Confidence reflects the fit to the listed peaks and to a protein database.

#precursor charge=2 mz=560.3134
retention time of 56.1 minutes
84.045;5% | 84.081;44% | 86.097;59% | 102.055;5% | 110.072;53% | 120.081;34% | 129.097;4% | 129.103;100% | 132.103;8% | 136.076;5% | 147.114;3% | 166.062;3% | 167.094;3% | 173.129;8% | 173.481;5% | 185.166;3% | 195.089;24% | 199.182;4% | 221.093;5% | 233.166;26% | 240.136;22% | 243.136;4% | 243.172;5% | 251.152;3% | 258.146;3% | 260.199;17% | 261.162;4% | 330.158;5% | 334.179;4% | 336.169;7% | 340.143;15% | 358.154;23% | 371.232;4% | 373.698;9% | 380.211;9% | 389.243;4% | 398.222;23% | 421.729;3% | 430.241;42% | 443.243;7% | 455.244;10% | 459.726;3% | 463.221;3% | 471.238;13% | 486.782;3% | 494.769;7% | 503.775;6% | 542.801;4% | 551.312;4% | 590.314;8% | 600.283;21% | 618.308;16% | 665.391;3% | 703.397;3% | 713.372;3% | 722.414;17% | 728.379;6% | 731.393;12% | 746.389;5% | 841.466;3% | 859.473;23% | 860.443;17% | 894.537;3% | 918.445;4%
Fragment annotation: 84.05 [E-H2O immonium]; 84.08 [K-NH3 immonium]; 86.10 [L/I immonium]; 102.06 [E immonium]; 110.07 [H immonium]; 120.08 [F immonium]; 132.10 [y1]; 136.08 [Y immonium]; 167.09 [internal HG-CO]; 195.09 [internal HG]; 221.09 [internal GY]; 233.17 [a2]; 240.14 [internal EK-H2O]; 243.14 [internal IE]; 243.17 [y2-NH3]; 251.15 [internal IH]; 258.15 [internal EK]; 260.20 [y2]; 261.16 [b2]; 334.18 [internal GYI]; 358.15 [internal HGY]; 371.23 [y3-H2O]; 380.21 [b3-H2O]; 389.24 [y3]; 398.22 [b3]; 421.73 [y7-NH3^2+]; 430.24 [y7^2+]; 455.24 [b4]; 463.22 [internal GYIE]; 471.24 [internal IHGY]; 486.78 [y8^2+]; 494.77 [b8^2+]; 551.31 [p-H2O^2+]; 590.31 [a5]; 618.31 [b5]; 665.39 [y5]; 703.40 [a6]; 722.41 [y6]; 731.39 [b6]; 841.47 [y7-H2O]; 859.47 [y7]; 860.44 [b7]
Rank 1: FIHGYIEKL - 99%
PTMs: none; Monoisotopic mass: 1118.6124 Da; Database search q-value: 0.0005; Protein match: Arsenite methyltransferase (AS3MT, Q9HBK9); Residues: 131-139; Protein's organism: Homo sapiens; Precursor neutral mass: 1118.612 Da

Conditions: The analysed material came from Homo sapiens. The sample: run type: fraction series; strain: SK-N-MC expressing HLA-A*02:01; material: cells; health: Ewing sarcoma; treatment: interferon gamma; dose: 100 IU/mL; time: 24 h; extract: HLA class I peptides (bb7.2 immunoprecipitation); fraction: 2. Enzyme field: none; sample not digested. Acquisition details: instrument Orbitrap Fusion, fragmentation HCD.